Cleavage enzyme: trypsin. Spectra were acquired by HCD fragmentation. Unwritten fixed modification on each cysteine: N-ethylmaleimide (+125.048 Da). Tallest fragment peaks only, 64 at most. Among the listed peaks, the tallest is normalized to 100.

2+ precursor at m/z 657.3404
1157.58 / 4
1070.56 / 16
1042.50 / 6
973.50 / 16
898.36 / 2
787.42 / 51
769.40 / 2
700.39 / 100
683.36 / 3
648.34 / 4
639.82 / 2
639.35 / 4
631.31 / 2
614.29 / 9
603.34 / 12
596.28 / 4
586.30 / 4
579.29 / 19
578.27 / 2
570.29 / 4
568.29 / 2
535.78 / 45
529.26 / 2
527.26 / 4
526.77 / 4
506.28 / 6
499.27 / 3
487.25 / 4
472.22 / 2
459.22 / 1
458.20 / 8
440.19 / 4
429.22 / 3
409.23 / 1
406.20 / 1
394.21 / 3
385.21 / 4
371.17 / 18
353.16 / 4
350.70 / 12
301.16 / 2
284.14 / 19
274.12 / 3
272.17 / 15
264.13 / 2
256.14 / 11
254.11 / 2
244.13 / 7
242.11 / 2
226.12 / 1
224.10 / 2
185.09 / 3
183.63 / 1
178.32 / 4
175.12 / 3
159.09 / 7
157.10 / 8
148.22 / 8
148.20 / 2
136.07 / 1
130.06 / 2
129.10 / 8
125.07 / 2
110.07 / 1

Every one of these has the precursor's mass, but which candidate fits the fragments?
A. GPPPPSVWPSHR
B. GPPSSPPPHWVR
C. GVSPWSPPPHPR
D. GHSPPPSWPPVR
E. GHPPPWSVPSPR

The answer is C.

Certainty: very strong
Ion assignments: 110.07 = immonium H, 129.10 = a2, 157.10 = b2, 159.09 = immonium W, 175.12 = y1, 185.09 = internal-SP, 226.12 = b3-18, 244.13 = b3, 256.14 = internal-PW-28, 272.17 = y2, 274.12 = internal-WS, 284.14 = internal-PW, 350.70 = y6^2+, 353.16 = internal-SPW-18, 371.17 = internal-SPW, 385.21 = y7-18^2+, 394.21 = y7^2+, 409.23 = y3, 429.22 = internal-PPPH, 458.20 = internal-SPWS, 487.25 = y8^2+, 499.27 = a5, 506.28 = y4, 526.77 = y9-18^2+, 527.26 = b5, 535.78 = y9^2+, 570.29 = b11^2+, 579.29 = y10^2+, 586.30 = y5-17, 596.28 = b6-18, 603.34 = y5, 614.29 = b6, 648.34 = precursor-18^2+, 683.36 = y6-17, 700.39 = y6, 769.40 = y7-18, 787.42 = y7, 973.50 = y8, 1042.50 = b10, 1070.56 = y9, 1157.58 = y10